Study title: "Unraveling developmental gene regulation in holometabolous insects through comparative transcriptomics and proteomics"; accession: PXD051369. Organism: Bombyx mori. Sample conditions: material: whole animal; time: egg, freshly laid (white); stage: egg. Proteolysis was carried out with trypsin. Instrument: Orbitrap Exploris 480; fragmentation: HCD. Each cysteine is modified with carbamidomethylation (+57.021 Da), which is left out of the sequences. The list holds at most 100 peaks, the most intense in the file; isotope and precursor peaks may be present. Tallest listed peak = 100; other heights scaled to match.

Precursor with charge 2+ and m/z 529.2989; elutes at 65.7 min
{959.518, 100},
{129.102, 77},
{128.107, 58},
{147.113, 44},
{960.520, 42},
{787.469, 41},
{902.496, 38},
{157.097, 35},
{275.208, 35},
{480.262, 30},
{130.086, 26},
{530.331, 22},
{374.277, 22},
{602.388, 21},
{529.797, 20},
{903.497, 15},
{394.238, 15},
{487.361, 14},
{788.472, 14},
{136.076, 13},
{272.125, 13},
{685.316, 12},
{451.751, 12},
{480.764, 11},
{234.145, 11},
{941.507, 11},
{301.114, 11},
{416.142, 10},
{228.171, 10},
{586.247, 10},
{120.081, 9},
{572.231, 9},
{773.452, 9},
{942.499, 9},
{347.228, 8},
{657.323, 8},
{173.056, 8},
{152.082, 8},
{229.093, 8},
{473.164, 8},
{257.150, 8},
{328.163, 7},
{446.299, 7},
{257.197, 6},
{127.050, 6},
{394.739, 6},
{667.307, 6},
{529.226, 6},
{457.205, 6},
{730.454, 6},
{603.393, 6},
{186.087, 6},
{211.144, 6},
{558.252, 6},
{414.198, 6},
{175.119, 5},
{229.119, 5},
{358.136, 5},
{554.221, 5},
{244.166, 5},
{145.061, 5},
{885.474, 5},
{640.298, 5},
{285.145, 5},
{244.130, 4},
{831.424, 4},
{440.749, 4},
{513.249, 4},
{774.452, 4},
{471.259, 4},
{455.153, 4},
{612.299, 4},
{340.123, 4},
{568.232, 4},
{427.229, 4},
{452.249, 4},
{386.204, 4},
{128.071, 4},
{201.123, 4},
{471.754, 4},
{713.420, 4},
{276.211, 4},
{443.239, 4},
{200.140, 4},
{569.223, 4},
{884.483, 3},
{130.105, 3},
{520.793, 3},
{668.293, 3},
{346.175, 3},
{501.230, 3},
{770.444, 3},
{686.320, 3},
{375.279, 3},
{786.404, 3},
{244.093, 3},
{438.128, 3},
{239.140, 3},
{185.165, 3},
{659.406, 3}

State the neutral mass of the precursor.
The m/z less the proton mass (1.00728), all multiplied by 2, is 1056.583 Da.

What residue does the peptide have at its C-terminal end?
Lysine (K)

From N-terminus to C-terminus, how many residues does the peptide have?
The peptide has 9 residues.

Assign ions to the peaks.
a1 at 128.11, y1-H2O at 129.10, y1-NH3 at 130.09, y1-H2O M+1 at 130.11, y1 at 147.11, y2 at 234.15, a2 at 257.15, b2 at 285.15, internal-NNV at 328.16, internal-ENN-H2O at 340.12, y3 at 347.23, internal-ENN at 358.14, internal-NNVV at 427.23, y8-NH3^2 at 443.24, y4 at 446.30, y8^2 at 451.75, y8^2 M+1 at 452.25, internal-ENNV at 457.21, b5 at 612.30, y6 at 659.41, y7 at 773.45, y7 M+1 at 774.45, y8-H2O at 884.48, y8-NH3 at 885.47, y8 at 902.50, y8 M+1 at 903.50

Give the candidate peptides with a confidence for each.
[Acetyl]-LENNVVLSK
Match confidence: good

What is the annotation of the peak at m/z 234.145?
What appears at m/z 234.145 is y2, namely the last 2 residues (SK), charge 1+.